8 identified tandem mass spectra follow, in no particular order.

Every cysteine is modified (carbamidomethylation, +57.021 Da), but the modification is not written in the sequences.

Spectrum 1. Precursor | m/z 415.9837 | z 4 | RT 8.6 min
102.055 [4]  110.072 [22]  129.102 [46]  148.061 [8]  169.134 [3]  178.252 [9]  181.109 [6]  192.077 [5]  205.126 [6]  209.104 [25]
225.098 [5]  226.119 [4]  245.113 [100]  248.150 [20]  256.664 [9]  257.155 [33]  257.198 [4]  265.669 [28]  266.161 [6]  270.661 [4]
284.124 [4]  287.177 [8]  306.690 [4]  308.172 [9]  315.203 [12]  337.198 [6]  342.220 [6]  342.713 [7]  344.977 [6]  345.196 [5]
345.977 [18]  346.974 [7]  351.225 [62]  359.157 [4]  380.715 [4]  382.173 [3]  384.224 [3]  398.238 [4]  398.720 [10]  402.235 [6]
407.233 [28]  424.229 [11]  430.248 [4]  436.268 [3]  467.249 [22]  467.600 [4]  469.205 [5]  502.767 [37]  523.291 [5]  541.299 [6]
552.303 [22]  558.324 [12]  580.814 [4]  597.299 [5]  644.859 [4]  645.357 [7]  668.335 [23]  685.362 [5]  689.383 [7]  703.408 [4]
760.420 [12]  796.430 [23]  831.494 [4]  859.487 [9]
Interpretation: KKDSVVAHKAKSHPE
How sure: 99%
Competing matches: none
Mass error: +0.0 ppm
Share of listed intensity explained: 54%
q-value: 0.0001
From protein: E3 ubiquitin-protein ligase ZFP91 (ZFP91, Q96JP5)
Measured neutral mass: 1659.906 Da
What each peak is:
245.11  y2
129.10  b2(2+)
502.77  y9(2+)
209.10  AH internal
796.43  y7
668.34  y6
467.25  y8(2+)
552.30  y10(2+)
110.07  H immonium
558.32  b5
424.23  AKSH internal
398.72  y7(2+)
308.17  VAH internal
148.06  y1
645.36  y12(2+)
181.11  AH-28 internal
541.30  b5-17
266.16  HK internal
337.20  AHK internal
469.21  y4
225.10  SH internal
597.30  y5
102.06  E immonium
257.20  b2
270.66  b5-18(2+)
436.27  VAHK internal
382.17  y3

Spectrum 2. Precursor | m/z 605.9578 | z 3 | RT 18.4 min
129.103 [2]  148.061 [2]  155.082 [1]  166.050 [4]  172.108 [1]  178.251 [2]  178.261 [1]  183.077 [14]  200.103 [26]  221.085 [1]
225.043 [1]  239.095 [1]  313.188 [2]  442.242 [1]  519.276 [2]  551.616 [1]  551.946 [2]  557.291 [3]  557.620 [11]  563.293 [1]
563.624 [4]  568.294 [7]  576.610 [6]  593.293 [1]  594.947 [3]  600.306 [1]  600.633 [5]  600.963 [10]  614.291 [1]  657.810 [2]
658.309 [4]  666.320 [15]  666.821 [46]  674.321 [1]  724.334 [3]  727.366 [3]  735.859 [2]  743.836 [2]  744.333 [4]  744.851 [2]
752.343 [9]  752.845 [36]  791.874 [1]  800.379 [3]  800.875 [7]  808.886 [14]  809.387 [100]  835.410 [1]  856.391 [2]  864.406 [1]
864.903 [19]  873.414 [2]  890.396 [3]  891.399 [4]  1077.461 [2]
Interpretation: AQLGDVRADSERQNQE
How sure: 90%
Competing matches: none
Mass error: +0.5 ppm
Share of listed intensity explained: 24%
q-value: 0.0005
From protein: Keratin, type I cytoskeletal 19 (KRT19, P08727)
Measured neutral mass: 1814.852 Da
What each peak is:
200.10  b2
666.32  y11(2+)
808.89  y14(2+)
183.08  b2-17
752.34  y13(2+)
890.40  y7
800.38  y14-17(2+)
313.19  b3
148.06  y1
657.81  y11-17(2+)
743.84  y13-17(2+)
172.11  a2
442.24  DVRA internal
674.32  y5
864.41  y15-17(2+)

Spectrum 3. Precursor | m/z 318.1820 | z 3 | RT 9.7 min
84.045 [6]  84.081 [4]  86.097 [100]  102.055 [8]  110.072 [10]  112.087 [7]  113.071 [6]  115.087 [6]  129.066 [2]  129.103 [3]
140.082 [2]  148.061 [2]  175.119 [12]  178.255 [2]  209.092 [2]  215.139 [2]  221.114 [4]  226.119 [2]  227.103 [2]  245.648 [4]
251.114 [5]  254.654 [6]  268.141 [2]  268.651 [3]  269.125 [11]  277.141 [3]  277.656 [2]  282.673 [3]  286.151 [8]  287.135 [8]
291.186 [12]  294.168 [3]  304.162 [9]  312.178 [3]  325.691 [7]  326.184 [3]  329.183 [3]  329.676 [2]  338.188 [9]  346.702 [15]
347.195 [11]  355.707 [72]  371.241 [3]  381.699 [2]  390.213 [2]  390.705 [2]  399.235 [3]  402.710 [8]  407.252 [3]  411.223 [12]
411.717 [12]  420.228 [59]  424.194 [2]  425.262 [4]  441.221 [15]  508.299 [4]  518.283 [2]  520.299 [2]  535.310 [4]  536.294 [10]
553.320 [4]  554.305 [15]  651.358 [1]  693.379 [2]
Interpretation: IERIHRE
How sure: 99%
Competing matches: none
Mass error: -0.9 ppm
Share of listed intensity explained: 74%
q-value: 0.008
From protein: U3 small nucleolar RNA-associated protein 14 homolog A (UTP14A, Q9BVJ6)
Measured neutral mass: 951.524 Da
What each peak is:
86.10  L/I immonium
355.71  y5(2+)
420.23  y6(2+)
441.22  y3
554.31  y4
346.70  y5-18(2+)
411.72  y6-17(2+)
411.22  y6-18(2+)
347.20  y5-17(2+)
110.07  H immonium
536.29  y4-18
304.16  y2
286.15  y2-18
287.14  y2-17
102.06  E immonium
112.09  R-17 immonium
84.05  E-18 immonium
221.11  y3(2+)
312.18  parent-18(3+)
294.17  HR internal
371.24  a3
399.24  b3
268.65  y4-18(2+)
407.25  RIH internal
424.19  y3-17
277.66  y4(2+)
693.38  y5-17
215.14  a2
148.06  y1

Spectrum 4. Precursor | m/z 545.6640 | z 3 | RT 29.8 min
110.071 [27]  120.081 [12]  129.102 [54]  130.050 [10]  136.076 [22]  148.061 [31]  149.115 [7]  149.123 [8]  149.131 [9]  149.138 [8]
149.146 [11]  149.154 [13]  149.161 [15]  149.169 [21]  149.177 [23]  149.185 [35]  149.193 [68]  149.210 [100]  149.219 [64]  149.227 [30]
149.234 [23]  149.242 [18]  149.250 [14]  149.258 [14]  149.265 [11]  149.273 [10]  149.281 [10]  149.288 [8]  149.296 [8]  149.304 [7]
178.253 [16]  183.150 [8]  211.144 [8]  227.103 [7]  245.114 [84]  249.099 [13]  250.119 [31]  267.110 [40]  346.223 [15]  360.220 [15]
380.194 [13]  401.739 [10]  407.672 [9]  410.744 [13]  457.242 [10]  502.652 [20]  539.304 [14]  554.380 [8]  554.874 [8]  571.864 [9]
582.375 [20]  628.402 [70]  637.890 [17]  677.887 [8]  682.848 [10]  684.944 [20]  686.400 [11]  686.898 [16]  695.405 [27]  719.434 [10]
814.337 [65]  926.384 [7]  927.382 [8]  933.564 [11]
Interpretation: [Acetyl]-SHLPMKLLRKKIE
How sure: 90%
Competing matches: none
Mass error: +0.0 ppm
Share of listed intensity explained: 18%
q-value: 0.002
From protein: ATP-dependent RNA helicase DDX18 (DDX18, Q9NVP1)
Measured neutral mass: 1633.970 Da
What each peak is:
628.40  y10(2+)
267.11  b2
148.06  y1
110.07  H immonium
684.94  y11(2+)
502.65  y12(3+)
249.10  b2-18
380.19  b3
130.05  b1

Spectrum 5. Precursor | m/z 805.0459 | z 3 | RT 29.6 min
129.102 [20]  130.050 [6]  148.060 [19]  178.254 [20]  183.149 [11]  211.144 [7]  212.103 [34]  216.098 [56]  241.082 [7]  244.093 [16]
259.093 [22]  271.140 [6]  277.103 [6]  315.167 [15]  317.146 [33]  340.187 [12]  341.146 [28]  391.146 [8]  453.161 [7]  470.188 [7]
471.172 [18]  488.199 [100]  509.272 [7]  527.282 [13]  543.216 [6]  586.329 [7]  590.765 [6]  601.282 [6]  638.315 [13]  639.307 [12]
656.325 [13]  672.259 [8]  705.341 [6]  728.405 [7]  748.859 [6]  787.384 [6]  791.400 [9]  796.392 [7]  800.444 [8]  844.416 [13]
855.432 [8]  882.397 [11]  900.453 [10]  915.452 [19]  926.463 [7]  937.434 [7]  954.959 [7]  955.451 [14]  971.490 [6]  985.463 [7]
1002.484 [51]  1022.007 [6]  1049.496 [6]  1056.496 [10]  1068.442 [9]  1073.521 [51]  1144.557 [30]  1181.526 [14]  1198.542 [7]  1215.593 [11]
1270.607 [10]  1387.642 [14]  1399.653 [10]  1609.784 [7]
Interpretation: TNTPIEGNQAGDAAASARSLPNEE
How sure: 99%
Competing matches: none
Mass error: +0.2 ppm
Share of listed intensity explained: 73%
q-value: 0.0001
From protein: Protein SON (SON, P18583)
Measured neutral mass: 2412.116 Da
What each peak is:
488.20  y4
216.10  b2
1073.52  y10
1002.48  y9
212.10  PN internal
317.15  b3
1144.56  y11
341.15  PNE internal
259.09  y2-18
148.06  y1
915.45  y8
471.17  y4-17
244.09  NE internal
1387.64  y14
955.45  b9
638.32  b6-18
527.28  b5
656.33  b6
844.42  y7
340.19  PIE internal
639.31  PIEGNQ internal
183.15  PI-28 internal
1215.59  y12
1056.50  y10-17
391.15  y3
509.27  b5-18
1198.54  b12
470.19  y4-18
211.14  PI internal
954.96  b20-17(2+)
937.43  b9-18
985.46  y9-17
601.28  y5
277.10  y2
130.05  y1-18

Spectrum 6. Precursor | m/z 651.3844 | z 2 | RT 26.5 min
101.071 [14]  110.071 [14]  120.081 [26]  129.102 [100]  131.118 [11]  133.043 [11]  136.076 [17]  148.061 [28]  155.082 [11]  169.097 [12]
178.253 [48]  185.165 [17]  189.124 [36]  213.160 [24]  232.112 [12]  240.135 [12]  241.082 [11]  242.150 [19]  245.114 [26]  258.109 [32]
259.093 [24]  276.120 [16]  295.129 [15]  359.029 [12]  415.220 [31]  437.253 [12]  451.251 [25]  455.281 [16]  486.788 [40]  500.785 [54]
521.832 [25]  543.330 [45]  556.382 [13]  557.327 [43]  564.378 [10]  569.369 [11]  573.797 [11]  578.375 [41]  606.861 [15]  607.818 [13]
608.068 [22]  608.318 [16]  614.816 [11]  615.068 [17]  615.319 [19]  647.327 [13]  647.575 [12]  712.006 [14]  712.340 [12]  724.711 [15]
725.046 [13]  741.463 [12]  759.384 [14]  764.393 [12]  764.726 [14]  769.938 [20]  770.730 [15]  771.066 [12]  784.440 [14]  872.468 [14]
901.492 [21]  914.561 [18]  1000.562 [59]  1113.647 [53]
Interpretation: KIKSVGGACVLVA
How sure: 99%
Competing matches: none
Mass error: +0.4 ppm
Share of listed intensity explained: 24%
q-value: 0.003
From protein: Large ribosomal subunit protein uL15 (RPL27A, P46776)
Measured neutral mass: 1300.754 Da
What each peak is:
1000.56  b10
500.79  b10(2+)
1113.65  b11
557.33  b11(2+)
189.12  y2
451.25  b9(2+)
901.49  b9
606.86  b12(2+)
556.38  b5
741.46  b8
133.04  C(cam) immonium

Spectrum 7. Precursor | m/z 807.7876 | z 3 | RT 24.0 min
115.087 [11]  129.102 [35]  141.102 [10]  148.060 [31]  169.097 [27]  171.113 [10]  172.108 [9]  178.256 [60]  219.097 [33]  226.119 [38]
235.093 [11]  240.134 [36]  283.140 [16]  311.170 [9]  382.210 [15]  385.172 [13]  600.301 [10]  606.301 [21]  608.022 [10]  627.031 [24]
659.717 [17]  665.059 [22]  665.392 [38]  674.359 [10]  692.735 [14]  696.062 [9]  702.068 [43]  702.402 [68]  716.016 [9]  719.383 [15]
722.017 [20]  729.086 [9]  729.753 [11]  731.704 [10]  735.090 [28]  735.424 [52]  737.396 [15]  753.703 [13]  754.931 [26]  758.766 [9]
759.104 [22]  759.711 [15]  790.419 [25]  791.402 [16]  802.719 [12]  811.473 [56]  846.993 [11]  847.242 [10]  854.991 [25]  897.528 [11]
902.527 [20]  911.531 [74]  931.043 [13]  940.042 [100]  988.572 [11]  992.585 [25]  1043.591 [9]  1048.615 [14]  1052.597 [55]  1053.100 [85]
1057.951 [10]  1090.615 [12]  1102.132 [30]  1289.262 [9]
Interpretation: APRKGKEKKEEQVISLGPQVAE
How sure: 90%
Competing matches: none
Mass error: +0.9 ppm
Share of listed intensity explained: 42%
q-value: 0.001
From protein: Small ribosomal subunit protein uS11 (RPS14, P62263)
Measured neutral mass: 2420.341 Da
What each peak is:
940.04  b17(2+)
1053.10  b19(2+) 13C
911.53  b16(2+)
811.47  b14(2+)
1052.60  b19(2+)
219.10  y2
148.06  y1
1102.13  b20(2+)
169.10  b2
754.93  b13(2+)
854.99  b15(2+)
902.53  b16-18(2+)
283.14  GPQ internal
382.21  GPQV internal
931.04  b17-18(2+)
988.57  b18(2+)
600.30  y6
141.10  a2
1043.59  b19-18(2+)

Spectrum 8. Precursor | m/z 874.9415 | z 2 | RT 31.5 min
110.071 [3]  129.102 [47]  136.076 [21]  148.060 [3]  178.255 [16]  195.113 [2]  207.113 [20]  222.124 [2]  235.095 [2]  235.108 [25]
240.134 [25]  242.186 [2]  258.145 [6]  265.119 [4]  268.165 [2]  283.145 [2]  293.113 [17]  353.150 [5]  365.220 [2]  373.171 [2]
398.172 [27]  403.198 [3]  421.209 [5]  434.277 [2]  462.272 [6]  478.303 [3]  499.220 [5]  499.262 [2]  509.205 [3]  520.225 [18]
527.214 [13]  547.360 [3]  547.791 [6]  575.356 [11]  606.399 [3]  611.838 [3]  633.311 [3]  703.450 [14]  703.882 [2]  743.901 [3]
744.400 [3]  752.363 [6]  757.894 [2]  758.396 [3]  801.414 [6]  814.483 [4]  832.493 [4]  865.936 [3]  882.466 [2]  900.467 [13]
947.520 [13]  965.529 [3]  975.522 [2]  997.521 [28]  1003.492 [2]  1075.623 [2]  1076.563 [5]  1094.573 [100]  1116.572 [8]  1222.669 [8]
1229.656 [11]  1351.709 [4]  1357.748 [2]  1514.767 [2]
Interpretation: SFYEKPPPGLIKEDE
How sure: 99%
Competing matches: none
Mass error: +0.9 ppm
Share of listed intensity explained: 78%
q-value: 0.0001
From protein: Retinitis pigmentosa 9 protein (RP9, Q8TA86)
Measured neutral mass: 1747.868 Da
What each peak is:
1094.57  y10
997.52  y9
398.17  b3
240.13  EK-18 internal
235.11  b2
136.08  Y immonium
207.11  a2
520.23  y4
293.11  YE internal
900.47  y8
527.21  b4
575.36  PPPGLI internal
1229.66  b11
1222.67  y11
1116.57  b10
547.79  y10(2+)
801.41  b14(2+)
258.15  EK internal
462.27  PPPGL internal
752.36  b6
421.21  YEK internal
1076.56  y10-18
499.22  a4
265.12  YE-28 internal
1351.71  y12
403.20  YEK-18 internal
606.40  PPGLIK internal
148.06  y1
611.84  y11(2+)
744.40  b13(2+) 13C
478.30  PPGLI internal
758.40  y13(2+) 13C
865.94  parent-18(2+)
633.31  y5
743.90  b13(2+)
509.21  b4-18
1003.49  b9
242.19  IK internal
1514.77  y13
499.26  y9(2+)
373.17  KED internal
882.47  y8-18
268.17  PGL internal
195.11  PP internal
365.22  PPGL internal
1357.75  b12
757.89  y13(2+)

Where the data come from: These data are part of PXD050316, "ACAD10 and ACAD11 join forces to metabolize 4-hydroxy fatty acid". Sample organism: Homo sapiens. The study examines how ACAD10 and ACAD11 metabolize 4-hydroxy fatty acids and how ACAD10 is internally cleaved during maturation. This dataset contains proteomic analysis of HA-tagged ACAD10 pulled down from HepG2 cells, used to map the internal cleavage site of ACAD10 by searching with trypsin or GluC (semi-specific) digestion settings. Recorded for this sample: material: cell lysate affinity pull-down; extract: anti-HA pull-down. Cleavage enzyme: Glu-C. Instrument: Orbitrap Fusion Lumos (fragmentation by HCD).